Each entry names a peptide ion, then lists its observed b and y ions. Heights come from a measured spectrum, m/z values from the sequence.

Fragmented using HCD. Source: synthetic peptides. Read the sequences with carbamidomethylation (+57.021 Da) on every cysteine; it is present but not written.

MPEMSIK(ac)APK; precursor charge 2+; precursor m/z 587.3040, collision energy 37
147.113	200	y(1)
229.101	140	b(2)
244.166	929	y(2)
315.203	490	y(3)
358.143	659	b(3)
485.308	470	y(4)
489.184	30	b(4)
521.784	599	y(9)++
576.216	30	b(5)
598.392	210	y(5)
685.424	669	y(6)
689.300	10	b(6)
816.465	999	y(7)
945.507	749	y(8)
1042.560	370	y(9)

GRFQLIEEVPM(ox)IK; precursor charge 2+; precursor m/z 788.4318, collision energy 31
147.113	160	y(1)
214.130	40	b(2)
260.197	180	y(2)
361.198	30	b(3)
407.232	40	y(3)
422.737	40	b(7)++
487.259	100	b(8)++
487.765	30	y(8)++
489.257	30	b(4)
504.285	559	y(4)
536.793	60	b(9)++
585.319	60	b(10)++
603.353	90	y(5)
715.425	110	b(6)
844.468	120	b(7)
861.439	60	y(7)
973.510	689	b(8)
974.523	310	y(8)
1072.579	999	b(9)
1316.667	140	b(11)
1429.751	40	b(12)

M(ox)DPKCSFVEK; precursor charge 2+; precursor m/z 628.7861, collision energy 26
147.113	80	y(1)
263.070	140	b(2)
276.155	90	y(2)
375.224	20	y(3)
441.678	10	b(7)++
449.229	10	y(7)++
497.755	999	y(8)++
555.268	10	y(9)++
609.324	20	y(5)
769.355	80	y(6)
882.348	30	b(7)
897.450	20	y(7)
981.417	50	b(8)
994.503	190	y(8)
1110.459	50	b(9)